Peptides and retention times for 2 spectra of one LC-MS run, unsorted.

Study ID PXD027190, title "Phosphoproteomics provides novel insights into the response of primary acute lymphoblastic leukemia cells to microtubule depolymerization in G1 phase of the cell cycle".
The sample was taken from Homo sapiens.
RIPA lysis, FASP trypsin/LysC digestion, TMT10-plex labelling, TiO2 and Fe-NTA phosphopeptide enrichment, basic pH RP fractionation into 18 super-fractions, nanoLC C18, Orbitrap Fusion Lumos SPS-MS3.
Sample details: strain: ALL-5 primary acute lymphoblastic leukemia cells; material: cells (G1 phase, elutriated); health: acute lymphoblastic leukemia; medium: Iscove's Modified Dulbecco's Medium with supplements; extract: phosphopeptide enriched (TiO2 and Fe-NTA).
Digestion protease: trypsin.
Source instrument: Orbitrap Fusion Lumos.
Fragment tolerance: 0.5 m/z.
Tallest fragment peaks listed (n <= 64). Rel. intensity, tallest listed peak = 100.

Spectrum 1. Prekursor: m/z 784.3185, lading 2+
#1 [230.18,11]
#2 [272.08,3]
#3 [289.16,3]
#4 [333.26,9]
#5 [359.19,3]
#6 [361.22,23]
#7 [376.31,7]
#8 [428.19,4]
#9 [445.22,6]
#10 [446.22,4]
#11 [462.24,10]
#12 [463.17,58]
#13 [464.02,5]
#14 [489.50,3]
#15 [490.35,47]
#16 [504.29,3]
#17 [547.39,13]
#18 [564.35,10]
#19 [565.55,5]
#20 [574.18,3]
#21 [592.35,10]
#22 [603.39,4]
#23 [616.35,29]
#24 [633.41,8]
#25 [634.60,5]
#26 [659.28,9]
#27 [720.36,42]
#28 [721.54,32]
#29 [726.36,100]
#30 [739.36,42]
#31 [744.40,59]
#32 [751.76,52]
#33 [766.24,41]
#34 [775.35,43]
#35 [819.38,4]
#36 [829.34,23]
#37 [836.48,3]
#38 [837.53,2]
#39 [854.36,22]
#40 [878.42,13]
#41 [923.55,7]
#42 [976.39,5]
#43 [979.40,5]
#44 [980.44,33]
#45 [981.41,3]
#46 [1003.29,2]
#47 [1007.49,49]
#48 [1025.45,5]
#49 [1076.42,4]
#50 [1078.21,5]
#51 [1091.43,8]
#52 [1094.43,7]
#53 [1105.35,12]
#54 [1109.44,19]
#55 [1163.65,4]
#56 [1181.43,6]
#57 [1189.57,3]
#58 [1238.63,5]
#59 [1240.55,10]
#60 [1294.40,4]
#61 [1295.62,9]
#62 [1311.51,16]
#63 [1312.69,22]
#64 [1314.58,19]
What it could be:
1. (tmt)-MEGS(ph)DFESSGGR	99%
Marked peaks: 463.17 is y5 | 1007.49 is b7-H3PO4 | 490.35 is b2 | 775.35 is precursor-H2O(2+) | 739.36 is y7 | 980.44 is y10-H3PO4 | 616.35 is b4-H3PO4 | 829.34 is b5 | 361.22 is b1 | 854.36 is y8 | 1109.44 is y11-H3PO4 | 547.39 is b3 | 878.42 is b6-H3PO4 | 1105.35 is b7 | 592.35 is y6 | 462.24 is a2 | 1295.62 is b11-H3PO4 | 333.26 is a1 | 1094.43 is b8-H3PO4 | 376.31 is y4 | 445.22 is y5-H2O | 1181.43 is b9-H3PO4 | 976.39 is b6 | 1238.63 is b10-H3PO4 | 464.02 is y5 isotope | 574.18 is y6-H2O | 289.16 is y3 | 272.08 is y3-NH3 | 1189.57 is y11-H2O | 836.48 is y8-H2O | 981.41 is y10-H3PO4 isotope | 359.19 is y4-NH3 | 1003.29 is y9-H2O | 837.53 is y8-H2O isotope
RT (min): 23.7

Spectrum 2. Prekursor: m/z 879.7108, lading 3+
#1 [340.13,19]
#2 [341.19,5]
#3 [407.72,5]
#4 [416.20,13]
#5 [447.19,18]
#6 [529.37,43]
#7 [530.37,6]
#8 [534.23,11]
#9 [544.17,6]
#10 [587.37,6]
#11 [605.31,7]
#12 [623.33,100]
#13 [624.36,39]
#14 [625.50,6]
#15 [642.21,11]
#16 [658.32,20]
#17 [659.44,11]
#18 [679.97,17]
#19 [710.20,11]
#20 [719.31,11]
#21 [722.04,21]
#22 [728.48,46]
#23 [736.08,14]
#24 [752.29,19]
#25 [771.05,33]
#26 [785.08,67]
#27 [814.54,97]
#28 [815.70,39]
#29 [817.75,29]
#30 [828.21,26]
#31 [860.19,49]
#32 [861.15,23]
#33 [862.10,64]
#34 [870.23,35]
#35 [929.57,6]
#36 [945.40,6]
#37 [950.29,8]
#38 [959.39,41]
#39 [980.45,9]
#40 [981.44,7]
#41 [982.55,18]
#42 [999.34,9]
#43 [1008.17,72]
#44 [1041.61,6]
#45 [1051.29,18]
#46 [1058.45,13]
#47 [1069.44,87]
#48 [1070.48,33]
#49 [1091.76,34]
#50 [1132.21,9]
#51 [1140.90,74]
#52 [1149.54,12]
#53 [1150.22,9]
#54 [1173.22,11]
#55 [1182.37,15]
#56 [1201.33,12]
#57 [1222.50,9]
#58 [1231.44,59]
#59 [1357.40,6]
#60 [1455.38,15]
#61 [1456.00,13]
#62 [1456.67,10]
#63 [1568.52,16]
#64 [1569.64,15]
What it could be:
1. (tmt)-SVIEGVDEDS(ph)DISDDEPSVYSA	99%
Marked peaks: 623.33 is y6 | 814.54 is b6 | 1069.44 is y10 | 1008.17 is b16(2+) | 785.08 is b12(2+) | 1231.44 is b20(2+) | 728.48 is b11(2+) | 529.37 is b3 | 959.39 is b16-H3PO4(2+) | 624.36 is y6 isotope | 815.70 is b6 isotope | 1070.48 is y10 isotope | 828.21 is b13(2+) | 658.32 is b4 | 340.13 is y3 | 752.29 is y7 | 982.55 is y9 | 1051.29 is b18-H3PO4(2+) or y10-H2O | 1182.37 is b20-H3PO4(2+) or y11 | 736.08 is b12-H3PO4(2+) | 1058.45 is b8 | 416.20 is b2 | 1149.54 is b19(2+) | 659.44 is b4 isotope | 719.31 is b11-H2O(2+) | 1222.50 is b20-H2O(2+) or b20-NH3(2+) | 605.31 is y6-H2O | 929.57 is b7 | 587.37 is b9(2+) | 530.37 is b3 isotope | 1041.61 is b8-NH3 | 407.72 is b6(2+)
RT (min): 44.5